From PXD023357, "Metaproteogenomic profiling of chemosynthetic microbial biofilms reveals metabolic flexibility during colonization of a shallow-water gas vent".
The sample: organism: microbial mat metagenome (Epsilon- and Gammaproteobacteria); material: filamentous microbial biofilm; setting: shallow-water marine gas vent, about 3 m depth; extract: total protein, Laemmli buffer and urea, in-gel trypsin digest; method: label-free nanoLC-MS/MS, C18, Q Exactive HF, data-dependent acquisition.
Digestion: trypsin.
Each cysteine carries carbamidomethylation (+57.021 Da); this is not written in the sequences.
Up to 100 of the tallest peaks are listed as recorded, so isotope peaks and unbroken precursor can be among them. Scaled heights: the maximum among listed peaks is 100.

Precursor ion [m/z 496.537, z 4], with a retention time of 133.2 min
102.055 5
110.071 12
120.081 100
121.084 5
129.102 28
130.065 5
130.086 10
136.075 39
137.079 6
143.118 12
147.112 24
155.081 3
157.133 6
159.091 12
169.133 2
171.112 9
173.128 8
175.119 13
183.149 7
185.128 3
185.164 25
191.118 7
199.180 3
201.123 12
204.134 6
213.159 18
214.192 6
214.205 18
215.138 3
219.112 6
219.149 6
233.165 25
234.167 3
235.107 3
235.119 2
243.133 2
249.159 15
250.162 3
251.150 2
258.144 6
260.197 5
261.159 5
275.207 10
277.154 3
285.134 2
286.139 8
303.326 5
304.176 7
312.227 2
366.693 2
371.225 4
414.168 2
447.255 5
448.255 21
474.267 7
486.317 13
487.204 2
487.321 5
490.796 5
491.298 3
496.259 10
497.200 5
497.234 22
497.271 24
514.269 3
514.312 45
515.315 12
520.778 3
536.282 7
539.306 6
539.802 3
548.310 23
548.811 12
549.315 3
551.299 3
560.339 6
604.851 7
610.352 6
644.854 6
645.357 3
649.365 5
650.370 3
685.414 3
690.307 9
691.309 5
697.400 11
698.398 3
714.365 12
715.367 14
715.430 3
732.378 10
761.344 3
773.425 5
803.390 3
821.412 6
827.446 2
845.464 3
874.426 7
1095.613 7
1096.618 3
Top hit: VIVASGTFLN[Deamidated]GLIHIGDKK
Certainty: 99%
Mods: deamidation on N10 | Monoisotopic mass: 1982.1201 Da | Matched intensity: 39% | Backbone bonds with an ion: 10 of 18 | Precursor neutral mass: 1982.119 Da | Order taken from the database: V1-I2, A4-F8, G11-I13, G16-D17
Annotated peaks:
y1 147.112
y2 275.207
y4 447.255
y5 560.339
y6 697.400
y9^2 490.796
y10 1095.613
y10^2 548.310
y11^2 604.851
b2 213.159
b3 312.227
y1-H2O 129.102
y1-NH3 130.086
y10-H2O^2 539.306
y16-H2O^2 827.446
b7-H2O 610.352
a2 185.164
internal VAS 258.144
internal LN[Deamidated]G 286.139
internal IVAS 371.225
imm(H) 110.071
imm(F) 120.081
imm(F) isotope 121.084
y9^2 isotope 491.298
y10-H2O^2 isotope 539.802
y10^2 isotope 548.811
y10^2 2nd isotope 549.315
y6 isotope 698.398
y10 isotope 1096.618